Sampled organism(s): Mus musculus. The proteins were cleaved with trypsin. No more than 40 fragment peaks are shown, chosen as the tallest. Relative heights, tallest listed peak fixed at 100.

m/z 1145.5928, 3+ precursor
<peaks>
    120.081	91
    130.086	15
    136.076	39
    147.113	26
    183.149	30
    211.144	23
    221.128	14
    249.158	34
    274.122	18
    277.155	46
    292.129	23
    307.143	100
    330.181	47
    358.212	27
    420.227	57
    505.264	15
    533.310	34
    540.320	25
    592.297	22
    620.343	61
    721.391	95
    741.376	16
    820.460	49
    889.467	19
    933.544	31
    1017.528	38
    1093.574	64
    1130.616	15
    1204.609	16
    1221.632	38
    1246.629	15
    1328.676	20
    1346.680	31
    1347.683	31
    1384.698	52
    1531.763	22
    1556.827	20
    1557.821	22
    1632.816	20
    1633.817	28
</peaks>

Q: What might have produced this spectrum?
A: YLLDSPSLQLDTPIFVTFYQC[Carbamidomethyl]LVTSLLC[Carbamidomethyl]K [99%]

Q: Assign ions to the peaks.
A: 120.081 is imm(F), 130.086 is y_1-NH3, 136.076 is imm(Y), 147.113 is y_1, 183.149 is internal PI-CO, 211.144 is internal PI, 249.158 is a_2, 274.122 is internal C[Carbamidomethyl]L, 277.155 is b_2, 292.129 is internal YQ, 307.143 is y_2, 358.212 is internal PIF, 420.227 is y_3, 505.264 is b_4, 533.310 is y_4, 592.297 is b_5, 620.343 is y_5, 721.391 is y_6, 820.460 is y_7, 889.467 is b_8, 933.544 is y_8, 1017.528 is b_9, 1093.574 is y_9, 1130.616 is b_10, 1204.609 is y_10-NH3, 1221.632 is y_10, 1328.676 is b_12-H2O, 1346.680 is b_12, 1347.683 is b_12 iso1, 1384.698 is y_11, 1531.763 is y_12, 1556.827 is b_14, 1557.821 is b_14 iso1, 1632.816 is y_13, 1633.817 is y_13 iso1

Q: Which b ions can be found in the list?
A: b2, b4, b5, b8, b9, b10, b12 and b14.